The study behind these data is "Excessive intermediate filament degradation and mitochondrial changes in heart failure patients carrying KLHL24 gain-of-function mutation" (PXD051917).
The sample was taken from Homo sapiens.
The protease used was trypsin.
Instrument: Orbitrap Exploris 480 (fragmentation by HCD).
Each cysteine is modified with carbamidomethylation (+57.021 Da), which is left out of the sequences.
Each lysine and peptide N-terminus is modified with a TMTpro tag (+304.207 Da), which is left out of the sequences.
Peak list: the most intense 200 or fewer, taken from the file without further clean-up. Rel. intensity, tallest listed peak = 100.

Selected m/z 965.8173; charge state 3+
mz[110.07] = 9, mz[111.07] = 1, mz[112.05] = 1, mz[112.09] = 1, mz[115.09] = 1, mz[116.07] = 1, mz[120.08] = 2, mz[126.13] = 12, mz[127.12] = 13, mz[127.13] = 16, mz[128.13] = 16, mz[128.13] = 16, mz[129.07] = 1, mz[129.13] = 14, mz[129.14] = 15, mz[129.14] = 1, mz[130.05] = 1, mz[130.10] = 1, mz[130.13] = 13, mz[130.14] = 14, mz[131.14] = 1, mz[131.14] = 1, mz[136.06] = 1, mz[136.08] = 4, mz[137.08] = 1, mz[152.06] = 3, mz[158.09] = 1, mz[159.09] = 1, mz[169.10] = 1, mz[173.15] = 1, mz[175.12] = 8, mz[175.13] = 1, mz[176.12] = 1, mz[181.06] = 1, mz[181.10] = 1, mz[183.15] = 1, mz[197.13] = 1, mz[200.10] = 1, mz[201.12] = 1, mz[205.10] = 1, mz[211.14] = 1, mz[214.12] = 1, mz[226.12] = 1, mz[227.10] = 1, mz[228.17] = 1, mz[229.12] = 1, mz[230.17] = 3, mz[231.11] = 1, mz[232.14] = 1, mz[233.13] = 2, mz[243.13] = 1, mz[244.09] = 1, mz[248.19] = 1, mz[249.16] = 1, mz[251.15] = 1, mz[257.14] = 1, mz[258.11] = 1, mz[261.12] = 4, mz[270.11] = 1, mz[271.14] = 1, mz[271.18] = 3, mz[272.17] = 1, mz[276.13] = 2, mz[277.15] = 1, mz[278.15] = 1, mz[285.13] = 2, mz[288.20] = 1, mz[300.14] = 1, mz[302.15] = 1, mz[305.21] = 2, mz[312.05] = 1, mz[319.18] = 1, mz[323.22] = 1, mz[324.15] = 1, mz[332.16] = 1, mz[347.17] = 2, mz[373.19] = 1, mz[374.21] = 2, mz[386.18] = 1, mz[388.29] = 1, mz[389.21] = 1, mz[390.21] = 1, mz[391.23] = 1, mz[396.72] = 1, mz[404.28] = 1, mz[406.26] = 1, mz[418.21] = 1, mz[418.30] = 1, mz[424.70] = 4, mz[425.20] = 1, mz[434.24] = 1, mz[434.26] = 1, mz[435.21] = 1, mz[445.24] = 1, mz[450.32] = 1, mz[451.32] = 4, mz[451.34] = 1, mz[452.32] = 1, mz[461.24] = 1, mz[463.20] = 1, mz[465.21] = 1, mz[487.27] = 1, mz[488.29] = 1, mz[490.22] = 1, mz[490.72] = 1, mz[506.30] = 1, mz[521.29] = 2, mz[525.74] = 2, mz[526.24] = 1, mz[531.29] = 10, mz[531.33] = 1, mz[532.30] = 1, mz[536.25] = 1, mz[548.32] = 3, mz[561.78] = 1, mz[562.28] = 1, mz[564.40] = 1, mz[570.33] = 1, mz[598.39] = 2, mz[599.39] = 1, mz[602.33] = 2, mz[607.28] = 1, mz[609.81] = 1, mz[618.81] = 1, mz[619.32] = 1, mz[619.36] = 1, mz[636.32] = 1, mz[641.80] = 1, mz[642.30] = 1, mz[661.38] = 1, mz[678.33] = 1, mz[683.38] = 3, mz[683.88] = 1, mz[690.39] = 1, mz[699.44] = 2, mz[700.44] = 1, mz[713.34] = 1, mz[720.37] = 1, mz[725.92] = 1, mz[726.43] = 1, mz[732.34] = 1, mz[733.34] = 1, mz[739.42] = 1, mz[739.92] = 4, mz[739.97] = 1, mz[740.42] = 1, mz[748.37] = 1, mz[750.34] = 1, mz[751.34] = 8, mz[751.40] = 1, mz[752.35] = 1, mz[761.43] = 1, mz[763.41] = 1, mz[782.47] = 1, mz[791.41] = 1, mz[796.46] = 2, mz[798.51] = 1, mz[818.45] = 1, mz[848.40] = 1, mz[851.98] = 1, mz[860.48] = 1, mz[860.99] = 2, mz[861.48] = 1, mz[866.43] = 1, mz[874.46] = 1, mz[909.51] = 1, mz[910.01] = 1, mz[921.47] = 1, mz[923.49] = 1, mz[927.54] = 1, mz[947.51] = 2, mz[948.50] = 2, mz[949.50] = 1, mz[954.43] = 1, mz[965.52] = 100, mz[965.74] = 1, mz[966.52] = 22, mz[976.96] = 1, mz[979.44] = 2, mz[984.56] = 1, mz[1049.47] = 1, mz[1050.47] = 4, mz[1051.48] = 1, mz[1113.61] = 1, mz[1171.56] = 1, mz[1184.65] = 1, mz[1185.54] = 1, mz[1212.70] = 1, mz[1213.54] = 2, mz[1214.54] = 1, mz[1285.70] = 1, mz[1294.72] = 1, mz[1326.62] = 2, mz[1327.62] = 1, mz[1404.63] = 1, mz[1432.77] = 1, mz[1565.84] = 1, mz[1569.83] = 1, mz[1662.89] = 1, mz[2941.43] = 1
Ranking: {"ESDDPMAYIHFTAEGEVTFK": "very strong"}
Modifications: only the fixed ones | Share of listed intensity explained: 43% | Bond coverage: 18 of 19 | Species: Homo sapiens | Precursor neutral mass: 2894.430 Da | Order not shown by the fragments: E14-G15
Marked peaks: 127.13: reporter; 128.13: reporter; 128.13: reporter; 129.14: reporter; 130.14: reporter; 129.13: reporter; 127.12: reporter; 130.13: reporter; 126.13: reporter; 110.07: immonium H; 751.34: b4; 136.08: immonium Y; 451.32: y1; 1050.47: b7; 699.44: y3; 1213.54: b8; 120.08: immonium F; 521.29: b2; 305.21: cleaved tag; 1326.62: b9; 979.44: b6; 598.39: y2; 752.35: b4 M+1; 1051.48: b7 M+1; 636.32: b3; 406.26: a1; 434.26: b1; 798.51: y4; 1214.54: b8 M+1; 1327.62: b9 M+1; 1285.70: y9; 732.34: b10++; 848.40: b5; 452.32: y1 M+1; 923.49: y13++; 1432.77: y10; 1569.83: y11; 1185.54: a8; 300.14: int(PMA); 111.07: immonium H M+1; 1113.61: y7; 129.14: reporter; 1049.47: b16++; 1184.65: y8; 137.08: immonium Y M+1; 700.44: y3 M+1; 131.14: reporter; 258.11: int(AEG); 131.14: reporter; 713.34: int(PMAYIH); 463.20: int(PMAY); 599.39: y2 M+1; 927.54: y5; 386.18: int(HFT); 733.34: b4-H2O